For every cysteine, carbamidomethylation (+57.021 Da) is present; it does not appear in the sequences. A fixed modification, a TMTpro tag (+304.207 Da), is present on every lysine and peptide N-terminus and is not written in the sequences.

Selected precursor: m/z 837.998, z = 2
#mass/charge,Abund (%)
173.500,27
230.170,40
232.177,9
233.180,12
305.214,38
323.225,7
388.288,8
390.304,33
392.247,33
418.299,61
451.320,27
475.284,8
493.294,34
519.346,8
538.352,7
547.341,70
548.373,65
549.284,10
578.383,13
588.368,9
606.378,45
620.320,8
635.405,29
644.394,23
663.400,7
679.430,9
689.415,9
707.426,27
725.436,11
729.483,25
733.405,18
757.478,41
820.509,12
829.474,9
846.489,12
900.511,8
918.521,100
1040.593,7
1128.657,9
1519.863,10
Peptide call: IEPIPGESPK [very high, 99%]
Modified residues: only the fixed ones; Elemental formula: C64[13C]14H129N13[15N]4O22; Calculated monoisotopic mass: 1673.9849 Da; Bond coverage: 7 of 9; Order not fixed by the main ion series: P5-E7
Peaks accounted for: 305.214 -> tag ion; 390.304 -> a1+; 418.299 -> b1+; 451.320 -> y1+; 519.346 -> a2+; 547.341 -> b2+; 548.373 -> y2+; 635.405 -> y3+; 644.394 -> b3+; 729.483 -> a4+; 757.478 -> b4+; 900.511 -> y6-H2O+; 918.521 -> y6+; 1040.593 -> b7+; 1128.657 -> y8+

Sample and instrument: Sample from Rattus norvegicus. Digestion was done with trypsin. Peptides were fragmented with HCD and the spectra were recorded on Orbitrap Fusion.